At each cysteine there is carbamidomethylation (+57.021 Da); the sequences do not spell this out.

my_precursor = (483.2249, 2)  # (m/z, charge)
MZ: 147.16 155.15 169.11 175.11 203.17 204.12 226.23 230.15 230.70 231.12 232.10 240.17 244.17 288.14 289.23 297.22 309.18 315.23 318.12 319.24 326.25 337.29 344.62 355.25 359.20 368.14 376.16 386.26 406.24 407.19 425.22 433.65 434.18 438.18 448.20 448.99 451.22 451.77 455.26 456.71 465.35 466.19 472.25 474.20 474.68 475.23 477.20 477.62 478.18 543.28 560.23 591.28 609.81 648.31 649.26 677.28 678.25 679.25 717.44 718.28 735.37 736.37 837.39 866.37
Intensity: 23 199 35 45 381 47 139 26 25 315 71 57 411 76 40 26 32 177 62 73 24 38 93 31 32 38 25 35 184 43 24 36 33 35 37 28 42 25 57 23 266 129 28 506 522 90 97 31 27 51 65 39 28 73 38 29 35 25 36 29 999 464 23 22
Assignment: VMSGNASSGR
Estimated confidence: 99%
PTMs: none
Calculated mass: 964.4396 Da
Matched intensity: 53%
Bonds covered: 9 of 9
Species: Prymnesium parvum
Peak annotations:
mz,ion
175.11,y1
232.10,y2
319.24,y3
406.24,y4
477.20,y5
591.28,y6
648.31,y7
735.37,y8
866.37,y9
231.12,b2
318.12,b3
560.23,b6
472.25,b5-NH3
543.28,b6-NH3
203.17,a2
474.68,p-H2O++
407.19,y4 M+1
649.26,y7 M+1
736.37,y8 M+1

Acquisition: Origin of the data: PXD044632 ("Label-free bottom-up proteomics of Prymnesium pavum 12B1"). Species: Prymnesium parvum. Digestion: trypsin. Instrument: Orbitrap Fusion, CID. The fragment scans are low resolution (about ±0.5 m/z).